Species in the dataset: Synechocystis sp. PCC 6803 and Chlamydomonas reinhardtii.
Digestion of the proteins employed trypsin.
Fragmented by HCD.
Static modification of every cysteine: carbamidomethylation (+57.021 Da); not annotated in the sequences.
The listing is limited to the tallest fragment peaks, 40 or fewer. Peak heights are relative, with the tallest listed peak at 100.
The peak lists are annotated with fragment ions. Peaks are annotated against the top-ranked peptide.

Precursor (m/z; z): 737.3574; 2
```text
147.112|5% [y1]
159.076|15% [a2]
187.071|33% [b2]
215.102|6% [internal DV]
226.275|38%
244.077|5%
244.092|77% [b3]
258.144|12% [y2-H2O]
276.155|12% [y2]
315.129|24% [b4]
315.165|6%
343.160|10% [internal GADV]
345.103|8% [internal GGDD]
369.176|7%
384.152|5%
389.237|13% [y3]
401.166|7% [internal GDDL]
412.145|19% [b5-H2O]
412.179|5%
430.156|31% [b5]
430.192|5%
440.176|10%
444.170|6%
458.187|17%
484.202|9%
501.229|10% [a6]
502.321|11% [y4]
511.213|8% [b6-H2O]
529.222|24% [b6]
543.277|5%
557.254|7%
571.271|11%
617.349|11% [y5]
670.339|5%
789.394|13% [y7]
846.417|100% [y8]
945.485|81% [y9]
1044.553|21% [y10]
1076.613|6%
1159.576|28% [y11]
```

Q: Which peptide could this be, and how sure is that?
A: DAGADVVGGDDLIEK
P(correct): 0.99
Other possibilities: n/a

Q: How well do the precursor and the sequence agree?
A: We calculate m/z 737.3570, so the error is +0.5 ppm.

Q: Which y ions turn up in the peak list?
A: y1, y2, y3, y4, y5, y7, y8, y9, y10 and y11.

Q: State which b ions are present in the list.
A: b2, b3, b4, b5 and b6.